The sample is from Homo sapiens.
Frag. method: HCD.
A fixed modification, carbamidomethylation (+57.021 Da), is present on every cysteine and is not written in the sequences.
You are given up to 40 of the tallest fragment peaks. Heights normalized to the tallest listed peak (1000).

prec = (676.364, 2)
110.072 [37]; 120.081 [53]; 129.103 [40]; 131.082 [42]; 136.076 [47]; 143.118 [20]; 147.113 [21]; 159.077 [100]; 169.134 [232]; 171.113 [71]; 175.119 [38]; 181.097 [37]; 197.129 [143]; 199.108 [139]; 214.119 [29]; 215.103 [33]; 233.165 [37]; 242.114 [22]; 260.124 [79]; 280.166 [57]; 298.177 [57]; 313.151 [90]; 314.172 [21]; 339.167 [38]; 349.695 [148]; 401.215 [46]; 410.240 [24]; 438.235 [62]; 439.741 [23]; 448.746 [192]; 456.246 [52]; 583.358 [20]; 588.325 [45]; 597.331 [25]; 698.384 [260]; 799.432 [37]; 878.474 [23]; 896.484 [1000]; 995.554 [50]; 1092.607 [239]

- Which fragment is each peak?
  175.119: y1 +R, 401.215: y3 +PE, 698.384: y6 +PSL, 349.695: y6++, 799.432: y7 +T, 896.484: y8 +P, 448.746: y8++, 995.554: y9 +V, 1092.607: y10 +P, 597.331: y11++ +T, 159.077: b2 +SA, 260.124: b3 +T, 456.246: b5 +PV, 878.474: y8-H2O, 439.741: y8-H2O++, 588.325: y11-H2O++, 242.114: b3-H2O, 339.167: b4-H2O, 438.235: b5-H2O, 131.082: a2, 169.134: internal PV-CO, 171.113: internal TP-CO, 181.097: internal TP-H2O, 197.129: internal PV, 199.108: internal TP, 280.166: internal TPV-H2O, 298.177: internal TPV

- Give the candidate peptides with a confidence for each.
  SATPVPTPSLPER (prob. 99%)